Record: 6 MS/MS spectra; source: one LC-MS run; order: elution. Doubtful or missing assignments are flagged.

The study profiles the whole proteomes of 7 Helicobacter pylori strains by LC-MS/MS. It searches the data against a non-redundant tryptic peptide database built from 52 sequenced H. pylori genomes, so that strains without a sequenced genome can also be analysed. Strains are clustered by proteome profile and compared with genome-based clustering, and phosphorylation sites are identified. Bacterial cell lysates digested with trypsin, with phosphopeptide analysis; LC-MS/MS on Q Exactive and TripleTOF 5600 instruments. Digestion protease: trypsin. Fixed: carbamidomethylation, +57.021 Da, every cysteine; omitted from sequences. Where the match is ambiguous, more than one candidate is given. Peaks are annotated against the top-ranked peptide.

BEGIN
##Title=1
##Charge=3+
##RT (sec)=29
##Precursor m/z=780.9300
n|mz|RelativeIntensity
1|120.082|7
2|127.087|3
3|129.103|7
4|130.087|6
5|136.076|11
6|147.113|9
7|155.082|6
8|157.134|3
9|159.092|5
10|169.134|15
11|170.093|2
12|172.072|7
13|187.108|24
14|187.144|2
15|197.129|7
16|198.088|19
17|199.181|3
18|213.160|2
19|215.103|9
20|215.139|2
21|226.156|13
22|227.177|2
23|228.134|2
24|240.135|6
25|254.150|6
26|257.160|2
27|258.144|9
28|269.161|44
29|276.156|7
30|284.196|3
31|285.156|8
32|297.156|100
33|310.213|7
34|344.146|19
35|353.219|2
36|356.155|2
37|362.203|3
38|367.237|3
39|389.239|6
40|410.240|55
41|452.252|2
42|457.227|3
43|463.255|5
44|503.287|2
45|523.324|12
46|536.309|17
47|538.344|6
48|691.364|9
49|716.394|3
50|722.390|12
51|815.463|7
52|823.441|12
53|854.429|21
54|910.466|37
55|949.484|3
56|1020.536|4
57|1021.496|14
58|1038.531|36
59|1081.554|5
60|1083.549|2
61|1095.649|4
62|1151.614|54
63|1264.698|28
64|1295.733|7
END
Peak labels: no ion series assigned
Matches: unassigned

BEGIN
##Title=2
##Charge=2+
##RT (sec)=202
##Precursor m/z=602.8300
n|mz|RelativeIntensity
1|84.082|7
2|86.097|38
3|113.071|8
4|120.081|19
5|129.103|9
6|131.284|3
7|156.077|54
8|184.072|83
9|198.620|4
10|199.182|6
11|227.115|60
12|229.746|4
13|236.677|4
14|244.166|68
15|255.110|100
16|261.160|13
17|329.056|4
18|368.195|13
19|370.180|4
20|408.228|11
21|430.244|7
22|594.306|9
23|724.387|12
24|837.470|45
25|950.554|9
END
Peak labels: no ion series assigned
Matches: no confident match

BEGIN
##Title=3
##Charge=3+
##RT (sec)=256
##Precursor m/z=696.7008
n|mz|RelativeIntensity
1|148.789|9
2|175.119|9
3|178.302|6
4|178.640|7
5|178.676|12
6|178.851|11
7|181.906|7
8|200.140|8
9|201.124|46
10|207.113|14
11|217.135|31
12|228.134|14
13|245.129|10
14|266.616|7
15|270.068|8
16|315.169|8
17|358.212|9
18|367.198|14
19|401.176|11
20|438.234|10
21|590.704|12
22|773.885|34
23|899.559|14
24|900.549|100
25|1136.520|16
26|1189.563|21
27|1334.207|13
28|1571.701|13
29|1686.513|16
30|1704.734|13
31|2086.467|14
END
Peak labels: no ion series assigned
Matches: unidentified

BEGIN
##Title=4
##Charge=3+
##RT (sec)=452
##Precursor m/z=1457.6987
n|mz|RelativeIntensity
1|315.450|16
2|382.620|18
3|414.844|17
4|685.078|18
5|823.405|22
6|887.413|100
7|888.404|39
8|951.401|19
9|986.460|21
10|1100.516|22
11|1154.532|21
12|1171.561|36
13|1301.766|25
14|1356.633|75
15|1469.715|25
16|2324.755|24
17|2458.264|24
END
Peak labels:
m/z 887.413: y7
m/z 986.460: y8 +V
m/z 1100.516: y9 +N
m/z 1171.561: y10 +A
m/z 1356.633: y12 +NA
m/z 1469.715: y13 +L
m/z 823.405: y7-CH4SO
m/z 1154.532: y10-NH3
Matches: {"VLSTIGSQTNYGTNTNFPNMQQQLTYLNAANVFFNAM(+15.99)NK": "60%"}

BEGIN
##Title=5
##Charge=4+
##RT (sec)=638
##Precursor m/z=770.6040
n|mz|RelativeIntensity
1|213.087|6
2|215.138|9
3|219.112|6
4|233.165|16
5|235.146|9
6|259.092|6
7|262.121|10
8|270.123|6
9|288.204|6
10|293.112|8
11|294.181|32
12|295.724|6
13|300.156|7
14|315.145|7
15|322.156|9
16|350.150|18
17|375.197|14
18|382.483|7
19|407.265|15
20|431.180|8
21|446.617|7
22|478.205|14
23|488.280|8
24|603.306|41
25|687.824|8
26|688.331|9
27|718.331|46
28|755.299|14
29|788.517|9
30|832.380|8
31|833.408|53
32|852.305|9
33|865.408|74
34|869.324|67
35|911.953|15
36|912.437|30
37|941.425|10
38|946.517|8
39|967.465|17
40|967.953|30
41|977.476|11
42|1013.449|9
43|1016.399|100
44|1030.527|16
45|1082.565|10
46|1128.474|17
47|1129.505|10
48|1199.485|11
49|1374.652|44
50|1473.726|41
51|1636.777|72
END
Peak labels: no ion series assigned
Matches: not identified

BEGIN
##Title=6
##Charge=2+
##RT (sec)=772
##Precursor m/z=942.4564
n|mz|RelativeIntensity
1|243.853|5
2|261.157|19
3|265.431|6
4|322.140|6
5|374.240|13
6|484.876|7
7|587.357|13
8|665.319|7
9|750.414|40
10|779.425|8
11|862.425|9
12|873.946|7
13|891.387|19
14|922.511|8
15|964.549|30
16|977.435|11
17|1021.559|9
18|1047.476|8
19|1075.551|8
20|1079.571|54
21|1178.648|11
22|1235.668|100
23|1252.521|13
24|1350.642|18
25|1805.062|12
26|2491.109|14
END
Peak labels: no ion series assigned
Matches: no reliable match